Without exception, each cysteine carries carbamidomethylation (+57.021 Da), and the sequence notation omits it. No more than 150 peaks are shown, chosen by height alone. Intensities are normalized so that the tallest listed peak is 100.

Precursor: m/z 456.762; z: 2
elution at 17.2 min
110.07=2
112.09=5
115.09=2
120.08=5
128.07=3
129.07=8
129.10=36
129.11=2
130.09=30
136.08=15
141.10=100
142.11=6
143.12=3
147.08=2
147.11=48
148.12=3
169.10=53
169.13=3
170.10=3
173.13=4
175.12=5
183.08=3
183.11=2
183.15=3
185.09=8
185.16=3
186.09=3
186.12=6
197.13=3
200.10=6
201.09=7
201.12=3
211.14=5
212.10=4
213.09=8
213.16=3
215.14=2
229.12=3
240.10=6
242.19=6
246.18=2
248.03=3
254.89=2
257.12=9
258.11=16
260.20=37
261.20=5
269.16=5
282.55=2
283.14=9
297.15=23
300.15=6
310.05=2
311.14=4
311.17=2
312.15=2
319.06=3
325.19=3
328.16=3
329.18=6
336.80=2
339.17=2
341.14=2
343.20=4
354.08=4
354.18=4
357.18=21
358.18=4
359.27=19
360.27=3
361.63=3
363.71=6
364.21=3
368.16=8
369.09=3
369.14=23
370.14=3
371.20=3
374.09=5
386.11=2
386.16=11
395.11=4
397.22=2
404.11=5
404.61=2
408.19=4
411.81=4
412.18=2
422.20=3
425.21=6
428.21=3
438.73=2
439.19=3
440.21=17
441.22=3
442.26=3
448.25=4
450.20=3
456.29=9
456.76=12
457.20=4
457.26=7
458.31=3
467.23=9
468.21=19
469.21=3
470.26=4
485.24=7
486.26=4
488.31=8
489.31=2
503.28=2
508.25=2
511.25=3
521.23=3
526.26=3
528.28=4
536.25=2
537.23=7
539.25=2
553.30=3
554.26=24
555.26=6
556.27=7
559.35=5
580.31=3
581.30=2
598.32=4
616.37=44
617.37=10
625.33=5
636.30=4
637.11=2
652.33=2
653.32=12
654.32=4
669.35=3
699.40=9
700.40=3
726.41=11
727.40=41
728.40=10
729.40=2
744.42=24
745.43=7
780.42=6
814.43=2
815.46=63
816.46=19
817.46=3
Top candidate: PAQGAEVLK, 0.99
PTMs: none
Formula: C40H69N11O13
Calculated mass: 911.5076 Da
Matched intensity: 69%
Bond coverage: 8 of 8
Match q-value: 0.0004
Peptide ends: one end was not made by the enzyme
Residues whose order the peaks leave open: none
Peaks accounted for: 147.11 (y1); 260.20 (y2); 359.27 (y3); 488.31 (y4); 559.35 (y5); 616.37 (y6); 744.42 (y7); 815.46 (y8); 169.10 (b2); 297.15 (b3); 354.18 (b4); 425.21 (b5); 554.26 (b6); 653.32 (b7); 129.10 (y1-H2O); 130.09 (y1-NH3); 242.19 (y2-H2O); 726.41 (y7-H2O); 727.40 (y7-NH3); 363.71 (y7-H2O^2); 408.19 (b5-NH3); 536.25 (b6-H2O); 537.23 (b6-NH3); 636.30 (b7-NH3); 141.10 (a2); 269.16 (a3); 397.22 (a5); 526.26 (a6); 625.33 (a7); 448.25 (parent-NH3^2); 456.76 (parent^2); 129.07 (internal GA); 183.08 (internal AE-H2O); 185.16 (internal VL-CO); 186.09 (internal QG); 200.10 (internal AQ); 201.09 (internal AE); 201.12 (internal EV-CO); 213.16 (internal VL); 229.12 (internal EV); 240.10 (internal GAE-H2O); 257.12 (internal AQG); 258.11 (internal GAE); 300.15 (internal AEV); 328.16 (internal AQGA); 357.18 (internal GAEV); 386.16 (internal QGAE); 142.11 (a2 isotope); 148.12 (y1 isotope); 170.10 (b2 isotope); 261.20 (y2 isotope); 358.18 (internal GAEV isotope); 360.27 (y3 isotope); 457.26 (parent^2 isotope); 489.31 (y4 isotope); 555.26 (b6 isotope); 617.37 (y6 isotope); 654.32 (b7 isotope); 728.40 (y7-NH3 isotope); 729.40 (y7-NH3 2nd isotope); 745.43 (y7 isotope); 816.46 (y8 isotope); 817.46 (y8 2nd isotope)

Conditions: The peptides come from proteins digested with trypsin. MS2 spectra: HCD, acquired on Q Exactive.